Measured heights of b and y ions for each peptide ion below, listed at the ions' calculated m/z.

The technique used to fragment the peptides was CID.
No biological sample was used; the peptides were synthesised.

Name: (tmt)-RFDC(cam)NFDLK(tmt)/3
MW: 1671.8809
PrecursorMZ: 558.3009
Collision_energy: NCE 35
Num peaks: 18
193.639 3 b_1++
267.173 1 b_2++
324.687 82 b_3++
376.276 20 y_1
386.271 2 b_1
404.702 4 b_4++
461.724 12 b_5++
489.360 48 y_2
535.258 14 b_6++
592.771 100 b_7++
604.387 17 y_3
648.367 5 b_3
649.313 9 b_8++
751.455 7 y_4
865.498 1 y_5
922.440 1 b_5
1025.529 17 y_6
1184.536 2 b_7

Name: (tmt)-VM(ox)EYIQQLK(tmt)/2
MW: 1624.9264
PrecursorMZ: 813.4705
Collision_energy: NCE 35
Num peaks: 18
329.239 57 b_1
376.276 100 y_1
476.274 13 b_2
489.360 64 y_2
511.316 1 y_6++
605.317 33 b_3
617.418 57 y_3
649.355 5 y_8++
745.477 97 y_4
768.380 47 b_4
858.561 63 y_5
881.464 43 b_5
1009.523 34 b_6
1021.624 88 y_6
1137.581 37 b_7
1150.667 38 y_7
1250.665 48 b_8
1297.702 40 y_8

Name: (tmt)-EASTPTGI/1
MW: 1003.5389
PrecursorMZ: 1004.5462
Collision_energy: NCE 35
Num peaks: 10
359.213 14 b_1
387.224 5 y_4
430.250 19 b_2
488.271 2 y_5
517.282 35 b_3
618.330 100 b_4
646.341 2 y_7
715.382 2 b_5
816.430 23 b_6
873.452 24 b_7

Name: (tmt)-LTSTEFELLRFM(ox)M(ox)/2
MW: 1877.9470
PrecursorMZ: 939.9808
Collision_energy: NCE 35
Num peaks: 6
710.406 2 b_10++
761.424 2 b_5
857.458 2 b_12++
908.493 100 b_6
1037.535 2 b_7
1263.703 1 b_9

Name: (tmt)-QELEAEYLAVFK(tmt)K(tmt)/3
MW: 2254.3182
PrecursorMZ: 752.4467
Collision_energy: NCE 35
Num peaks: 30
358.229 7 b_1
367.270 3 y_2++
376.276 20 y_1
440.805 13 y_3++
487.271 16 b_2
490.339 20 y_4++
525.857 20 y_5++
582.399 8 y_6++
600.355 8 b_3
663.931 19 y_7++
728.452 20 y_8++
729.398 93 b_4
733.534 18 y_2
763.971 15 y_9++
800.435 23 b_5
828.492 13 y_10++
880.602 34 y_3
885.034 35 y_11++
929.478 39 b_6
940.532 37 b_12++
949.556 28 y_12++
979.670 21 y_4
1050.708 100 y_5
1092.541 21 b_7
1163.792 4 y_6
1205.625 8 b_8
1276.662 9 b_9
1326.855 3 y_7
1375.731 5 b_10
1522.799 2 b_11

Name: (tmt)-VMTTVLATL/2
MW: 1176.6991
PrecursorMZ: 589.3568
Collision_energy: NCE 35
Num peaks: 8
233.150 44 y_2
304.187 12 y_3
417.271 19 y_4
516.339 6 y_5
561.327 50 b_3
761.443 37 b_5
874.527 44 b_6
945.564 100 b_7

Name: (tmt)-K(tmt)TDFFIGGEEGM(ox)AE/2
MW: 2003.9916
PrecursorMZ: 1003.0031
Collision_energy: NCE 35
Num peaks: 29
366.133 2 y_3
423.154 1 y_4
552.197 3 y_5
587.428 12 b_1
634.376 9 b_7++
662.887 8 b_8++
681.240 2 y_6
688.476 5 b_2
727.408 41 b_9++
738.261 4 y_7
791.930 96 b_10++
795.283 12 y_8
803.503 91 b_3
820.440 68 b_11++
893.958 100 b_12++
908.367 9 y_9
929.477 88 b_13++
950.571 16 b_4
1055.435 5 y_10
1097.640 34 b_5
1202.503 17 y_11
1210.724 62 b_6
1267.745 17 b_7
1324.767 9 b_8
1418.578 1 y_13
1453.809 17 b_9
1582.852 6 b_10
1639.873 4 b_11
1786.909 1 b_12

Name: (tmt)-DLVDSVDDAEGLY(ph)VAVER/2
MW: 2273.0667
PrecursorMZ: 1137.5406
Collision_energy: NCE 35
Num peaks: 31
345.197 3 b_1
458.281 4 b_2
474.267 3 y_4
557.350 4 b_3
573.336 1 y_5
672.377 16 b_4
759.409 2 b_5
801.856 2 y_14++
816.365 2 y_6
858.477 3 b_6
859.369 3 y_15++
908.904 2 y_16++
929.449 3 y_7
965.446 2 y_17++
973.504 10 b_7
986.471 10 y_8
1088.531 100 b_8
1115.513 10 y_9
1159.568 2 b_9
1186.550 14 y_10
1288.611 7 b_10
1301.577 8 y_11
1345.632 2 b_11
1416.604 3 y_12
1458.716 1 b_12
1515.673 1 y_13
1602.705 11 y_14
1701.746 1 b_13
1717.732 3 y_15
1800.814 1 b_14
1929.884 2 y_17